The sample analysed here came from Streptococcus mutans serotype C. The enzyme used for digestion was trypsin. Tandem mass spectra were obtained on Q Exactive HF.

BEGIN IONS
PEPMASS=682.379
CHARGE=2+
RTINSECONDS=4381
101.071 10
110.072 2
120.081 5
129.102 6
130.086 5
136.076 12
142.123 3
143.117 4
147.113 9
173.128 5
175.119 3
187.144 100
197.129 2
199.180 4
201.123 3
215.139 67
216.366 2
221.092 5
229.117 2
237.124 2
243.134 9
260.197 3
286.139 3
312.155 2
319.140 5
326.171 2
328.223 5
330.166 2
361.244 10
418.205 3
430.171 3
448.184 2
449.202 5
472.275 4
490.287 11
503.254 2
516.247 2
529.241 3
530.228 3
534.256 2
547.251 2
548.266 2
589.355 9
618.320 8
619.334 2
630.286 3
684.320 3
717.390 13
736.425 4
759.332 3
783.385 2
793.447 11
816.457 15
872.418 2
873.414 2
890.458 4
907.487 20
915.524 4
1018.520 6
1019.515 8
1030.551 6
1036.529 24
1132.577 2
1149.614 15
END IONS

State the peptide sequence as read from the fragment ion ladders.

The 2+ precursor ion, m/z 682.379, has neutral mass 1362.743 Da.

Beginning at water plus a proton (19.018), read the y ions from the C-terminus:
y1 147.113: +128.095 = K
y2 260.197: +113.084 = L/I
y3 361.244: +101.047 = T
y4 490.287: +129.043 = E
y5 589.355: +99.068 = V
y6 736.425: +147.070 = F
y7 793.447: +57.022 = G
y8 907.487: +114.040 = N
y9 1036.529: +129.042 = E
y10 1149.614: +113.085 = L/I
From: last y ion; to: whole peptide (MH+); difference: 214.14 = possibly L/I + T

Take a proton (1.007) as the start and read the b series from the N-terminus:
b2 215.139: +214.132 = possibly L/I + T
b3 328.223: +113.084 = L/I

These singly charged ions give only part of the sequence: <214.132>LENGFVETLK. Any L could be I.

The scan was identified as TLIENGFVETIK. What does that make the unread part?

TL accounts for the 214.132 gap (calc. 214.132).
Total: 1362.739 Da calculated, 1362.743 Da from the precursor.

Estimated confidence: very strong
Matched peaks: 147.113: y1; 260.197: y2; 361.244: y3; 490.287: y4; 589.355: y5; 736.425: y6; 793.447: y7; 907.487: y8; 1036.529: y9; 1149.614: y10; 215.139: b2; 328.223: b3; 129.102: y1-H2O; 130.086: y1-NH3; 472.275: y4-H2O; 890.458: y8-NH3; 1018.520: y9-H2O; 197.129: b2-H2O; 187.144: a2; 201.123: int. VE-CO; 229.117: int. VE; 243.134: int. IE; 312.155: int. VET-H2O; 319.140: int. NGF; 330.166: int. VET; 448.184: int. ENGF; 120.081: immonium F; 1019.515: y9-H2O+i